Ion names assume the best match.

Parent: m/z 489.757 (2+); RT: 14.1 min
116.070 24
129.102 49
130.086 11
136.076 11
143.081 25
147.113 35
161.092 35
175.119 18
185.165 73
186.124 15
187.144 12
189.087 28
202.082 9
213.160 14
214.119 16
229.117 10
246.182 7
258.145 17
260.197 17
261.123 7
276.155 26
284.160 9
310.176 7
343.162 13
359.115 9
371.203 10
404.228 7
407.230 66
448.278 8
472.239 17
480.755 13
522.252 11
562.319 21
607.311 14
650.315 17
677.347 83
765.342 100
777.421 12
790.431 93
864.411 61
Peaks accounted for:
147.11 y1 +K
260.20 y2 +L
448.28 y4 +TS
562.32 y5 +N
677.35 y6 +D
790.43 y7 +L
189.09 b2 +ST
129.10 y1-H2O
130.09 y1-NH3
284.16 b3-H2O
161.09 a2
480.76 precursor-H2O++
343.16 internal-LDN
Best candidate: STLDNTSLK (0.90)
Modified residues: none
Chemical formula: C40H71N11O17
Theoretical neutral mass: 977.5029 Da
Explained intensity: 40%
Cleavages seen: 6 of 8
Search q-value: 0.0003
From protein: 4-hydroxyphenylpyruvate dioxygenase (Celly_1077, F0REV1)
Precursor neutral mass: 977.499 Da

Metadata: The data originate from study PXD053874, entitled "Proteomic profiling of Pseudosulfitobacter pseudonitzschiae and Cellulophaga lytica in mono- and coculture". The study covers Cellulophaga lytica and Pseudosulfitobacter pseudonitzschiae. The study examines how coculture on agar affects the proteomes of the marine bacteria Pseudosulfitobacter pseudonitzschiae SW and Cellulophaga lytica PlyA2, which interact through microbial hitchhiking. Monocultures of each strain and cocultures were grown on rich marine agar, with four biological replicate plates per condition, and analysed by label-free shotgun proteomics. Recorded for this sample: material: cells from agar colonies; medium: RMAR agar (1.2% agar). Digestion was done with trypsin. Fragmentation by HCD; spectra measured on Orbitrap Exploris 480.